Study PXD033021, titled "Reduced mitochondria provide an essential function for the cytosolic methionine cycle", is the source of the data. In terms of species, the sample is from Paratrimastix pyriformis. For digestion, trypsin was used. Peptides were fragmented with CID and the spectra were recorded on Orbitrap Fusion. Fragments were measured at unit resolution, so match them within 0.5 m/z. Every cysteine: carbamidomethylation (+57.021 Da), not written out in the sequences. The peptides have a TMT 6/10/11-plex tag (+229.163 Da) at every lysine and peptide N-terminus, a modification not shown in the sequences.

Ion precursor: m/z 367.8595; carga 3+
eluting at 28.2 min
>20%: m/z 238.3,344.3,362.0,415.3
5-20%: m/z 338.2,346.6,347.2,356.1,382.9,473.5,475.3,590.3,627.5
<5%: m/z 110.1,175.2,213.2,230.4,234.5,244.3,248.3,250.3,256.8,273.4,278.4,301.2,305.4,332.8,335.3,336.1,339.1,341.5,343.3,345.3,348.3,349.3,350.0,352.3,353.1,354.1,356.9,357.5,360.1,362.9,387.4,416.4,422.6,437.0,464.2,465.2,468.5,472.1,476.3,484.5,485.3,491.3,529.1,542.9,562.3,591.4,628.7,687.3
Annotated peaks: y1 175.2, y2 338.2, y3 475.3, y3++ 238.3, y4 590.3, b2 415.3, b4 627.5, b5++ 382.9, b6++ 464.2, a2 387.4, y5++ or b1 344.3, parent-H2O+++ 362.0, imm H 110.1, b2 iso1 416.4, y3 iso1 476.3, y4 iso1 591.4
Ranking:
1) NAPDHYR (prob. 0.99)
Elemental formula: C45[13C]4H73N14[15N]O14
Monoisotopic mass: 1100.5566 Da
Share of listed intensity explained: 72%
Bonds covered: 5 of 6
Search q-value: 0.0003
Source protein: Guanine deaminase (PAPYR_11697, A0ABQ8U5Z1)